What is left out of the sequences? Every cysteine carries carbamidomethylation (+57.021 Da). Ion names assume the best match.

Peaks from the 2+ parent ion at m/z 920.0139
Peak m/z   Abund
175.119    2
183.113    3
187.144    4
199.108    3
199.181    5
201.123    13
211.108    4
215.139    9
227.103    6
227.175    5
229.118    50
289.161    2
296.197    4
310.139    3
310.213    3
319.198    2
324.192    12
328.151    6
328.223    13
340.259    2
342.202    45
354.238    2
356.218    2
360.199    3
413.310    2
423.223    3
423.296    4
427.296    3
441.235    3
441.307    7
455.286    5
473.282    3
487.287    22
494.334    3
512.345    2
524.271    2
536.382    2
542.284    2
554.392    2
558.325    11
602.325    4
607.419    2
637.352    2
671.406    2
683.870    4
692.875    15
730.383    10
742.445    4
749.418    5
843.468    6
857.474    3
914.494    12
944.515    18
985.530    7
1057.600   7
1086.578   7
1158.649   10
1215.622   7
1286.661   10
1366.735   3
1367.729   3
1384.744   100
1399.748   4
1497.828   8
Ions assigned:
- 175.119: y1 +R
- 289.161: y2 +N
- 360.199: y3 +A
- 473.282: y4 +L
- 602.325: y5 +E
- 730.383: y6 +Q
- 843.468: y7 +I
- 944.515: y8 +T
- 1057.600: y9 +I
- 1158.649: y10 +T
- 1384.744: y12 +PE
- 692.875: y12 2+
- 1497.828: y13 +L
- 749.418: y13 2+
- 229.118: b2 +EV
- 342.202: b3 +I
- 455.286: b4 +L
- 1366.735: b12
- 683.870: y12-H2O 2+
- 211.108: b2-H2O
- 324.192: b3-H2O
- 201.123: a2
- 199.108: int PE-CO
- 199.181: int IL-CO
- 227.103: int PE
- 227.175: int IL
- 310.139: int PET-H2O
- 328.151: int PET
- 423.296: int VILP
- 441.235: int LPET
- 542.284: int PETIT
- 1367.729: b12 isotope
Call: EVILPETITIQELANR
Chance of being right: 99%
Theoretical neutral mass: 1838.0149 Da; Explained intensity: 69%; Bond coverage: 13 of 15; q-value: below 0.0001
Another precursor seems to contribute: TILLLAETAGDAIAPATAK [z=2] - b2 215.139, y3 319.198, b3 328.223, b4 441.307, y5 487.287, b5 554.392, y6 558.325, y7 671.406, y8 742.445, y9 857.474, y10 914.494, y11 985.530, y12 1086.578, y13 1215.622, y14 1286.661, y15 1399.748

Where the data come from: The sample was prepared from Methylocystis hydrogenophila. Sample conditions: strain: SC2; material: cells. The digestion used trypsin. For these measurements the instrument was Q Exactive.